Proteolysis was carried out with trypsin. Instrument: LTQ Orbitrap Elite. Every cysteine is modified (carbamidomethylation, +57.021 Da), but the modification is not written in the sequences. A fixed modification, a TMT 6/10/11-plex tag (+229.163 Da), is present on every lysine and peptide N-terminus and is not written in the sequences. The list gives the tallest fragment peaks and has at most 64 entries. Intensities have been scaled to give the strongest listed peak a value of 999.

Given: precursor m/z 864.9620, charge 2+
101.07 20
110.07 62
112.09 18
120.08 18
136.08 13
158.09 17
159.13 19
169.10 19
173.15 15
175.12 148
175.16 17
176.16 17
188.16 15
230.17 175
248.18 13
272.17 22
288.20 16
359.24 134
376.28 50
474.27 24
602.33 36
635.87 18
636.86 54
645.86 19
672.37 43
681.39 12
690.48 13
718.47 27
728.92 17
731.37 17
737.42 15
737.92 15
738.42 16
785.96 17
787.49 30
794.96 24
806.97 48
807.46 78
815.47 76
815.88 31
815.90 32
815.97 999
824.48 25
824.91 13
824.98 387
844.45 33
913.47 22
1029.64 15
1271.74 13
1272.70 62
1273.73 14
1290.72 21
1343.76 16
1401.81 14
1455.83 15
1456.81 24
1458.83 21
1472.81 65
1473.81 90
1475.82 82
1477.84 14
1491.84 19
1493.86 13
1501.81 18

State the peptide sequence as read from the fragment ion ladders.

The neutral mass is 1727.909 Da for the 2+ precursor at m/z 864.9620.

y series, C-terminal residue first, counted from water plus a proton (19.018):
y1 175.12: +156.10 = R
y2 288.20: +113.08 = L/I
y3 359.24: +71.04 = A
y4 474.27: +115.03 = D
y5 602.33: +128.06 = Q
y6 731.37: +129.04 = E
y7 844.45: +113.08 = L/I
Going from the last y ion to the whole peptide (MH+): 884.47 = an unresolved gap

So far the sequence reads <884.47>LEQDALR, with masses in place of the unread parts. Each L may be isoleucine.

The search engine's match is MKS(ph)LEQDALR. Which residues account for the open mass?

- (tmt)-MK(tmt)S(ph): calculated 884.460, observed 884.47
Total: 1727.905 Da calculated, 1727.909 Da from the precursor.

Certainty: 99%
Assignments: y1 = 175.12 | y2 = 288.20 | y3 = 359.24 | y4 = 474.27 | y5 = 602.33 | y6 = 731.37 | y7 = 844.45 | b2 = 718.47 | y1-NH3 = 158.09 | y8-H3PO4 = 913.47 | y9-H3PO4²⁺ = 635.87 | b3-H3PO4 = 787.49 | b7-H3PO4 = 1272.70 | b7-H3PO4²⁺ = 636.86 | b8-H3PO4²⁺ = 672.37 | b9-H3PO4²⁺ = 728.92 | a2 = 690.48 | p-H3PO4²⁺ = 815.97 | imm. Q = 101.07 | imm. R-NH3 = 112.09 | intact tag = 230.17